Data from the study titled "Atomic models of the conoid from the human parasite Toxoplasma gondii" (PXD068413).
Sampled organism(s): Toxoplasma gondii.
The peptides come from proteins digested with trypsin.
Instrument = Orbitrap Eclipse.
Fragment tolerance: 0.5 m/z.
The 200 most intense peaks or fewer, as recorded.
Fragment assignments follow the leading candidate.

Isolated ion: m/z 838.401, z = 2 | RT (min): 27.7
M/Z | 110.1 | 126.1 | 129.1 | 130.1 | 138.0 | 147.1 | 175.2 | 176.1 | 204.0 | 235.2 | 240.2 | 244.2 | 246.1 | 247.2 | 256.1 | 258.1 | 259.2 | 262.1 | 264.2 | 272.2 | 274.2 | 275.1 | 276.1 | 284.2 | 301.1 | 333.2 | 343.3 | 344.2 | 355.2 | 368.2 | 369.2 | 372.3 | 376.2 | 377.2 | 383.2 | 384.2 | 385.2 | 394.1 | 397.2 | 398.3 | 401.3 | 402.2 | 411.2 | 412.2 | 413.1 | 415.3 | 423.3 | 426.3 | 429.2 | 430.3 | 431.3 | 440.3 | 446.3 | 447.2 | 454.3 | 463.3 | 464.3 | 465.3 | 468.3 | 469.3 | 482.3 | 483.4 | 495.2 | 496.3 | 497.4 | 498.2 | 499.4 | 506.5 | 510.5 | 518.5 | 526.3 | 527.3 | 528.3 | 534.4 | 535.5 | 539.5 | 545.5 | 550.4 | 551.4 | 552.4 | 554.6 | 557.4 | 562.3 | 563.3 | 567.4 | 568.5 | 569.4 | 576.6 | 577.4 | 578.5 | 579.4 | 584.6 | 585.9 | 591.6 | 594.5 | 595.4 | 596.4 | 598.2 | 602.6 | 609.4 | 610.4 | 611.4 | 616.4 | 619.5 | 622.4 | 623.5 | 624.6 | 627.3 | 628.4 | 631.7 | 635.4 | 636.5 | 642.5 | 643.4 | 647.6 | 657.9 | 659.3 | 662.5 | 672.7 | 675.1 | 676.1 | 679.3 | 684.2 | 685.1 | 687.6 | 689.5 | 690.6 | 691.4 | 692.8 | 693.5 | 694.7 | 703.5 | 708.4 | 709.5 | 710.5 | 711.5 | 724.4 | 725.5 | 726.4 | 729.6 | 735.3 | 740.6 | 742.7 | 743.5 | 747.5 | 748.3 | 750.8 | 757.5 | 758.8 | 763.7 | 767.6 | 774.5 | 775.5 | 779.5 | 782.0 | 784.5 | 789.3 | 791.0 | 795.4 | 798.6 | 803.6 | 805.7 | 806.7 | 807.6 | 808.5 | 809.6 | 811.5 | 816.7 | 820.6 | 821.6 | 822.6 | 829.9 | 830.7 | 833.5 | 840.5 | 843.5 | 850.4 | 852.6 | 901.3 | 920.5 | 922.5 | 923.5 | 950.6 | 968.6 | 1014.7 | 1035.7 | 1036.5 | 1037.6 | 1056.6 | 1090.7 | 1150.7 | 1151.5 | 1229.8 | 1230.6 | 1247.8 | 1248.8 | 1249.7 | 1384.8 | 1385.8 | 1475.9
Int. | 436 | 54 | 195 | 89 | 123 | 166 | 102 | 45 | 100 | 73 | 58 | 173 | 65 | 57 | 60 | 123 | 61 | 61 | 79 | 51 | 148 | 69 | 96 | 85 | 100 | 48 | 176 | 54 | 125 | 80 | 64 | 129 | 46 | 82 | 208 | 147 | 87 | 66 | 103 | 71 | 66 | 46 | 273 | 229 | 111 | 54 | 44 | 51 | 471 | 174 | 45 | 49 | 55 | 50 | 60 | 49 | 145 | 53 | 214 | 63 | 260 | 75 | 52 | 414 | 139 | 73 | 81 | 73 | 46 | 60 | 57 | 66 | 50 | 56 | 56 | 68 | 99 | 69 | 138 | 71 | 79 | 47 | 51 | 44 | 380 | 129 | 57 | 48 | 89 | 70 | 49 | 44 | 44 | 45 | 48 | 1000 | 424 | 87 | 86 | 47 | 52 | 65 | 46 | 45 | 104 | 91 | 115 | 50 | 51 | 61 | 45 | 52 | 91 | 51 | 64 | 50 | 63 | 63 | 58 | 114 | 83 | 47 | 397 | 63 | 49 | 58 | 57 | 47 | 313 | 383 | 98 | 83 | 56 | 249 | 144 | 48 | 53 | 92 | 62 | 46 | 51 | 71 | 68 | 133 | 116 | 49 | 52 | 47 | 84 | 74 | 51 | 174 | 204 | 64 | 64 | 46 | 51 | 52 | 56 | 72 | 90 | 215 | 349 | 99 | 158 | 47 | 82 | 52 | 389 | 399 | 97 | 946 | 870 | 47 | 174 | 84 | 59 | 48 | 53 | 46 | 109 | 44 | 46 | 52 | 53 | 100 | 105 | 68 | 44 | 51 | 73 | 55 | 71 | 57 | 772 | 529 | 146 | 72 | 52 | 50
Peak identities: {"110.1": "immonium H", "129.1": "y1-H2O", "147.1": "y1", "264.2": "a2", "274.2": "b2-H2O", "276.1": "y2", "355.2": "y7++", "377.2": "y3", "401.3": "a3", "411.2": "b3-H2O", "429.2": "b3", "430.3": "b3 iso1", "446.3": "y4-H2O", "464.3": "y4", "465.3": "y4 iso1", "526.3": "b4", "534.4": "y5-NH3", "551.4": "y5", "622.4": "y6", "624.6": "y12++ or b5-NH3", "692.8": "y13++", "709.5": "y7", "710.5": "y7 iso1", "774.5": "y14++", "808.5": "y8", "809.6": "y8 iso1", "829.9": "parent-H2O++", "922.5": "y9", "923.5": "y9 iso1", "950.6": "b8-NH3", "1035.7": "y10", "1036.5": "b9-H2O", "1150.7": "y11", "1151.5": "y11 iso1", "1229.8": "y12-H2O", "1247.8": "y12", "1248.8": "y12 iso1", "1384.8": "y13", "1385.8": "y13 iso1"}
Top candidate: QYHPDLNVSASSTEK
Reliability: 99%
PTMs: none; Monoisotopic mass: 1674.7849 Da; Matched intensity: 30%; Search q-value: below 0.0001; Source protein: DnaJ domain-containing protein (TGME49_273630, S8F231); Protein positions: 33-47; Organism: Toxoplasma gondii; Precursor neutral mass: 1674.787 Da; Residues whose order the peaks leave open: none